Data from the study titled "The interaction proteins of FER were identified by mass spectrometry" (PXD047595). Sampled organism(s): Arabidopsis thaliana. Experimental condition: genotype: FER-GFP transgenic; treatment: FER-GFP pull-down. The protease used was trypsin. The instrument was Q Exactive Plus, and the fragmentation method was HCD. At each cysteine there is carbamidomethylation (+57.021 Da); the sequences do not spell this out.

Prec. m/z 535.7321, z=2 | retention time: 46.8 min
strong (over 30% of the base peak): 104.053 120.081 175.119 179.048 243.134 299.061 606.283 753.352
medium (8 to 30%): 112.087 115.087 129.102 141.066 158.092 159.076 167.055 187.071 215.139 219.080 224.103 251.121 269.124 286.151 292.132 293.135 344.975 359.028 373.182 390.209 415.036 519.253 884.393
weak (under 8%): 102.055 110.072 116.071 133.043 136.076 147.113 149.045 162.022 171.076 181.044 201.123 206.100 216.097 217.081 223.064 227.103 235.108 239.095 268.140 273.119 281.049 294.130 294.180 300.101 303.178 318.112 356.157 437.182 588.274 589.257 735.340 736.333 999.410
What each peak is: 175.12 [y1]; 303.18 [y2]; 390.21 [y3]; 519.25 [y4]; 606.28 [y5]; 753.35 [y6]; 884.39 [y7]; 187.07 [b2]; 318.11 [b3]; 158.09 [y1-NH3]; 286.15 [y2-NH3]; 373.18 [y3-NH3]; 251.12 [y4-H2O(2+)]; 588.27 [y5-H2O]; 589.26 [y5-NH3]; 735.34 [y6-H2O]; 300.10 [b3-H2O]; 159.08 [a2]; 216.10 [internal SQ]; 217.08 [internal SE]; 235.11 [internal FS]; 102.06 [imm E]; 104.05 [imm M]; 112.09 [imm R-NH3]; 120.08 [imm F]
Peptide candidates:
- ADMFSESQR	almost certain
Elemental formula: C43H67N13O17S
Theoretical neutral mass: 1069.4499 Da
Error: -0.2 ppm
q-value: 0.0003